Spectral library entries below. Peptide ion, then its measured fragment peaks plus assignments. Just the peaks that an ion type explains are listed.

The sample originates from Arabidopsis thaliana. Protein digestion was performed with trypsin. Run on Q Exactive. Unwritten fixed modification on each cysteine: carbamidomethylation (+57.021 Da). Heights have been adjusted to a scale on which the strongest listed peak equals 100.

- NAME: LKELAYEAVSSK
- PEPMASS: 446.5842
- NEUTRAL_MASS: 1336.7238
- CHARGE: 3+
                  M/Z    Relative intensity            annotation
=================================================================
              129.103                    75               y1-H2O+
              130.087                    29               y1-NH3+
              136.077                   100            immonium Y
              147.114                    57                   y1+
              216.136                    10               y2-H2O+
              234.146                    33                   y2+
              237.137                    10              y5-H2O++
              258.146                     7               int AVS
              321.178                    56                   y3+
              420.248                    24                   y4+
              442.266                     9              int KELA
              477.239                     7              int ELAY
              491.286                    45                   y5+
              555.355                    12                   b5+
              602.318                    20               y6-H2O+
              620.333                    26                   y6+
              783.388                     7                   y7+
//
Est. probability: 99%

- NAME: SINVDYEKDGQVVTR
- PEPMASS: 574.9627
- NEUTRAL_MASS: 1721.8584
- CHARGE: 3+
                  M/Z    Relative intensity            annotation
=================================================================
              136.076                    26            immonium Y
              158.094                     8               y1-NH3+
              173.129                   100                   a2+
              175.120                    44                   y1+
              186.125                    33             int NV-CO
              201.124                    19                   b2+
              214.119                    19                int NV
              251.104                    11             int DY-CO
              276.168                     7                   y2+
              279.098                     6                int DY
              315.168                    15                   b3+
              329.147                    11               int NVD
              375.236                    12                   y3+
              400.184                     5              int DGQV
              451.759                    10                  y8++
              474.307                     9                   y4+
              507.273                     5              y9-H2O++
              516.280                     4                  y9++
              597.813                    10                 y10++
              642.362                     9               y6-NH3+
              646.318                     5             y11-H2O++
              655.326                    24                 y11++
              659.388                    29                   y6+
              704.859                     8                 y12++
              753.368                     7             y13-NH3++
              761.883                    18                 y13++
              774.414                    37                   y7+
              902.511                    22                   y8+
             1031.553                    14                   y9+
             1194.624                     7                  y10+
             1309.643                    13                  y11+
//
Est. probability: 99%

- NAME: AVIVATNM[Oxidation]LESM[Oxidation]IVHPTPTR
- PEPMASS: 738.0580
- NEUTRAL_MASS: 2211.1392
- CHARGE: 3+
                  M/Z    Relative intensity            annotation
=================================================================
              143.119                    37                   a2+
              171.114                    66                   b2+
              175.120                    13                   y1+
              185.166                    31             int VI-CO
              213.161                    19                int VI
              284.199                    74                   b3+
              373.221                    15                   y3+
              383.266                    11                   b4+
              474.269                     4                   y4+
              571.323                   100                   y5+
              577.806                     6                 y10++
              642.327                     6                 y11++
              698.866                    17                 y12++
              708.383                    71                   y6+
              807.445                    20                   y7+
              847.932                    17           y15-CH4SO++
              879.926                    12                 y15++
              915.442                    18                 y16++
             1154.602                    14                  y10+
             1283.645                    14                  y11+
//
Est. probability: 99%